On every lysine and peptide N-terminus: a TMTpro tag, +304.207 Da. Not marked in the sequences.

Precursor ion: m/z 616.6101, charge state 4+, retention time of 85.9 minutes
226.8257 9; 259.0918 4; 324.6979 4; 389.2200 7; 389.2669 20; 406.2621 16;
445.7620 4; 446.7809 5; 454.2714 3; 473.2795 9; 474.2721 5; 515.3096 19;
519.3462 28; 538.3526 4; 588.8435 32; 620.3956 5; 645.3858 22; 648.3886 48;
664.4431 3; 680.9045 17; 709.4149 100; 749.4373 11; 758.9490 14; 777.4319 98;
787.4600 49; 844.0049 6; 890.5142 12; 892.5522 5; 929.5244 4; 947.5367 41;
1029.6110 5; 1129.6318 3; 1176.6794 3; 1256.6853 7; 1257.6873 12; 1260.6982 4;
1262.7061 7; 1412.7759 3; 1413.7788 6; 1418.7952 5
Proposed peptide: TLEELGVGALFHDIGKR
Posterior probability: 99%
Modifications: only the fixed ones | Calculated monoisotopic mass: 2462.4142 Da | Mass error: -1.2 ppm | Matched intensity: 89% | Backbone bonds with an ion: 14 of 16 | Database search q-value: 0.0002 | Observed mass: 2462.411 Da | Stretches of unproven order: G15-R17
Marked peaks:
664.4431  y3
389.2669  y4 2+
892.5522  y5
446.7809  y5 2+
1029.6110  y6
515.3096  y6 2+
1176.6794  y7
588.8435  y7 2+
645.3858  y8 2+
680.9045  y9 2+
454.2714  y9 3+
709.4149  y10 2+
473.2795  y10 3+
758.9490  y11 2+
787.4600  y12 2+
844.0049  y13 2+
406.2621  b1
519.3462  b2
648.3886  b3
777.4319  b4
890.5142  b5
947.5367  b6
929.5244  b6-H2O
620.3956  a3
749.4373  a4
259.0918  EE internal
389.2200  GALF internal

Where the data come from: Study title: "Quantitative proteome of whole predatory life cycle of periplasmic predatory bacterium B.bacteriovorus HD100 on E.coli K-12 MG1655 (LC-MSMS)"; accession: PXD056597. The sample was obtained from Bdellovibrio bacteriovorus HD100. Conditions of this sample: strain: HD100 and K-12 MG1655; material: cell pellet; genotype: wild type; medium: Ca/HEPES buffer. Proteins were subjected to digestion with trypsin. MS instrument: Orbitrap Fusion Lumos.